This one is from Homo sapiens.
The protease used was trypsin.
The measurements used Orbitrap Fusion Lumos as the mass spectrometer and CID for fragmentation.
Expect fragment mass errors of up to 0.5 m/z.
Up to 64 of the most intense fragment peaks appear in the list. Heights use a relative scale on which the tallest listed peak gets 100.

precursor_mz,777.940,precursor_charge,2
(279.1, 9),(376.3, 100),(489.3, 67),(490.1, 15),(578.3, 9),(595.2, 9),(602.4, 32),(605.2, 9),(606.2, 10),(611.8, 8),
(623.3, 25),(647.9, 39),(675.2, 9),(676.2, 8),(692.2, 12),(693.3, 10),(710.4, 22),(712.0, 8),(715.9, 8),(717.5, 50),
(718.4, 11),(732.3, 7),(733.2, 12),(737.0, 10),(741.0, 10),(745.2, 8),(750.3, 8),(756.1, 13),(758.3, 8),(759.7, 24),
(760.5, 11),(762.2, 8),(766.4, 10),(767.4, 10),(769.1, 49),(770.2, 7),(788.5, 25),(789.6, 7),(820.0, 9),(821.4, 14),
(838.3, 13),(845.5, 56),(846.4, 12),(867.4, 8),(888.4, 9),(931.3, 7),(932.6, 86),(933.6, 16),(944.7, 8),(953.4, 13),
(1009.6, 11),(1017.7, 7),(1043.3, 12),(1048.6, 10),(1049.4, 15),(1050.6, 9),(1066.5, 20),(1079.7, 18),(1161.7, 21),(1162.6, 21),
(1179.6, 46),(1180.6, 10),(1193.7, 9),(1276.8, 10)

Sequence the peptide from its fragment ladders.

With m/z 777.940 and charge 2+, the precursor has a neutral mass of 1553.865 Da.

Start at 19.018 (water plus a proton) and follow the y series from the C-terminus:
y1 376.3: +357.3 = K(+229.16)
y2 489.3: +113.0 = L/I
y3 602.4: +113.1 = L/I
y4 717.5: +115.1 = D
y5 788.5: +71.0 = A
y6 845.5: +57.0 = G
y7 932.6: +87.1 = S
y8 1079.7: +147.1 = F
y9 1193.7: +114.0 = N
Taking the last y ion from MH+ leaves 361.2 = a gap (residues unknown)

Series: b; read from: N-terminus; start: a proton (1.007):
b(n) 623.3: +622.3 = a gap (residues unknown)
b(n) 710.4: +87.1 = S
b(n) 838.3: +127.9 = a gap that could be Q, or A + G
b(n) 953.4: +115.1 = D
b(n) 1066.5: +113.1 = L/I
b(n) 1179.6: +113.1 = L/I
Final b -> MH+ less water: 357.3 = K(+229.16)

Putting the steps together: [gap 361.2]NFSGADLLK(+229.16). This is not a full sequence. Mass does not tell L from I, so L stands for either.

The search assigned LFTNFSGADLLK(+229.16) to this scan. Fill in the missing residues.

LFT weighs 361.200, for the gap of 361.2.
Its calculated mass is 1553.866 Da, and the precursor gives 1553.865.

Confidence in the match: high, 99%
Peaks accounted for: 376.3 is y1; 489.3 is y2; 602.4 is y3; 717.5 is y4; 788.5 is y5; 845.5 is y6; 932.6 is y7; 1079.7 is y8; 1193.7 is y9; 647.9 is y10(2+); 623.3 is b5; 710.4 is b6; 838.3 is b8; 953.4 is b9; 1066.5 is b10; 1179.6 is b11; 605.2 is b5-H2O; 606.2 is b5-NH3; 750.3 is b7-NH3; 821.4 is b8-NH3; 1048.6 is b10-H2O; 1049.4 is b10-NH3; 1161.7 is b11-H2O; 769.1 is precursor-H2O(2+); 490.1 is y2+i; 718.4 is y4+i; 789.6 is y5+i; 846.4 is y6+i; 933.6 is y7+i; 1050.6 is b10-NH3+i; 1180.6 is b11+i